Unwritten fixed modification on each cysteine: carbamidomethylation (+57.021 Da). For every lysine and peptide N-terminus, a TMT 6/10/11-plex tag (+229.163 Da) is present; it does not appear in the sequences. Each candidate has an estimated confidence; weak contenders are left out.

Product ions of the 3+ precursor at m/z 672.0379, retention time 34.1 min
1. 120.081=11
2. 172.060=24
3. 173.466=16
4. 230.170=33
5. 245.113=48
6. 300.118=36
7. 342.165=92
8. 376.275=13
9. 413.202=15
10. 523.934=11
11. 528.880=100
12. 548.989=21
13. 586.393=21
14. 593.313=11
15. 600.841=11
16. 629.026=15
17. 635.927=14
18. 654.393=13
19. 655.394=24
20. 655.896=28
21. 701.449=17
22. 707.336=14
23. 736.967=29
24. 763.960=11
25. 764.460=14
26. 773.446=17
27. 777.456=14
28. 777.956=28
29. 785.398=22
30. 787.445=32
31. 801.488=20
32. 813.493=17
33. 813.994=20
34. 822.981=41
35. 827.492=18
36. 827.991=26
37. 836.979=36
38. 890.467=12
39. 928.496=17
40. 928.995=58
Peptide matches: no reliable match
Precursor neutral mass: 2013.092 Da

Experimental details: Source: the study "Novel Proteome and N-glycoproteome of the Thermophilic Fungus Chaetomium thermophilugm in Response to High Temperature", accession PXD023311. The sample was sourced from Thermochaetoides thermophila. Sample details: strain: CGMCC 3.17990; material: mycelium; medium: CCM medium; time: 3 days growth; temperature: 30, 50 and 55 °C mixed in one TMT set; fraction: 15. The proteins had been digested by trypsin. Instrument = Q Exactive Plus; fragmentation = HCD.